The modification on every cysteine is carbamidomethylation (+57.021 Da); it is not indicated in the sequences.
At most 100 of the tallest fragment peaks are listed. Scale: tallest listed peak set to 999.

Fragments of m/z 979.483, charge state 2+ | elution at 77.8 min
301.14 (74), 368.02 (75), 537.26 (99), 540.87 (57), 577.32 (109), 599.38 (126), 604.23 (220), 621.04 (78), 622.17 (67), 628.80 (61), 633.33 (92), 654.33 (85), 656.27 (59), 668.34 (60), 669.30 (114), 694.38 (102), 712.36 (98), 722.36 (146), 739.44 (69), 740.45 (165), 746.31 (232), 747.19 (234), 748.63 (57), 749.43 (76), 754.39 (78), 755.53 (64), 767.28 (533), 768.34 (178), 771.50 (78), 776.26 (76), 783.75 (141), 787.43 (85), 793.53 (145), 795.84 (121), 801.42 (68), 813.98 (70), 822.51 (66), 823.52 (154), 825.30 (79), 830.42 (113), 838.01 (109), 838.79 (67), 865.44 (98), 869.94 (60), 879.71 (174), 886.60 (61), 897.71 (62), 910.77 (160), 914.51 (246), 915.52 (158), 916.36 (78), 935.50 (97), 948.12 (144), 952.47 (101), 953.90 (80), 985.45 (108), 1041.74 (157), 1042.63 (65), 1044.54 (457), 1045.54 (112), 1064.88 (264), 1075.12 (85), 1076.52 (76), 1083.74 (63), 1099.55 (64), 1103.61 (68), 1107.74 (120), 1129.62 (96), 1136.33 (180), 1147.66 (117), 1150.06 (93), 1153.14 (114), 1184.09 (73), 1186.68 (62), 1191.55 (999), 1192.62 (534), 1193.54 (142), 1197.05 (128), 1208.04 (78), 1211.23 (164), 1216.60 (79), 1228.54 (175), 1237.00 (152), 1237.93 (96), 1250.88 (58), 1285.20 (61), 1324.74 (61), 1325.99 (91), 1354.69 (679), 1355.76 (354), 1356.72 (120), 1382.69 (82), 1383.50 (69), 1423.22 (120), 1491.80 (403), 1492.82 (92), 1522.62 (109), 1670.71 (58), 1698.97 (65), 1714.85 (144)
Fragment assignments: 577.32 y5; 747.19 y7; 1044.54 y10; 1191.55 y11; 1354.69 y12; 1491.80 y13; 746.31 y13^2; 795.84 y14^2; 368.02 b3; 604.23 b5; 767.28 b6; 914.51 b7; 985.45 b8; 1714.85 b15; 749.43 b6-18; 739.44 a6; 768.34 b6 isotope; 915.52 b7 isotope; 1045.54 y10 isotope; 1192.62 y11 isotope; 1355.76 y12 isotope; 1492.82 y13 isotope
ID: GYFVHYFAPEGLTTMPK (very strong, 99%)
Chemical formula: C94H132N20O24S; Monoisotopic mass: 1956.9444 Da; Share of listed intensity explained: 44%; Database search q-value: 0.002; From protein: Inter-alpha-trypsin inhibitor heavy chain H4 (ITIH4, Q14624); Organism: Homo sapiens

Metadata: Material from Homo sapiens was analysed. Sample details: material: blood plasma, immunodepleted of 14 abundant proteins. Proteolysis: trypsin. The measurements used LTQ Orbitrap Elite as the mass spectrometer and CID for fragmentation. Fragments were measured at unit resolution, so match them within 0.5 m/z.